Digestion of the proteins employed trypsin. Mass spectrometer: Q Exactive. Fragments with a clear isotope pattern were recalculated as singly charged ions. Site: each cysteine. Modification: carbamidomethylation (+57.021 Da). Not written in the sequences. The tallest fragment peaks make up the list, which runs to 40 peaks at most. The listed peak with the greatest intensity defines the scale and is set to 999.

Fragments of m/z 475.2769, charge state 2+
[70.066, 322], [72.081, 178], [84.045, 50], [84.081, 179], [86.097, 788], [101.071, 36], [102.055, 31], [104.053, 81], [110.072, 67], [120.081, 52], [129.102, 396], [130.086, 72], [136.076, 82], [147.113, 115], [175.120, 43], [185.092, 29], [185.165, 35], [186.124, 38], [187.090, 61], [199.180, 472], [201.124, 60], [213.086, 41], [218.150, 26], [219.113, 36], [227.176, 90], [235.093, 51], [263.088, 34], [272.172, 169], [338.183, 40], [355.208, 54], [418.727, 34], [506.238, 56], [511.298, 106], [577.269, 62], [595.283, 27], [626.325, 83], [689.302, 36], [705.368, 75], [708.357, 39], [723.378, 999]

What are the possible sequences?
{"LIPDGVHAK": "very high"}

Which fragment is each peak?
  70.066 immonium P
  72.081 immonium V
  84.081 immonium K-NH3
  86.097 immonium L/I
  110.072 immonium H
  129.102 y1-H2O
  130.086 y1-NH3
  147.113 y1
  185.092 int PD-CO
  199.180 a2
  201.124 y2-NH3
  213.086 int PD
  218.150 y2
  227.176 b2
  338.183 y3-NH3
  355.208 y3
  506.238 int PDGVH
  511.298 y5
  577.269 int PDGVHA
  626.325 y6
  705.368 y7-H2O
  723.378 y7

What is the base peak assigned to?
The signal at m/z 723.378 is annotated y7: the last 7 residues (PDGVHAK), charge 1+.

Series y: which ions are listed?
y1, y2, y3, y5, y6 and y7.

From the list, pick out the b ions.
b2.

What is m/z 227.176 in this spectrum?
It is b2 at m/z 227.176: the first 2 residues (LI), charge 1+.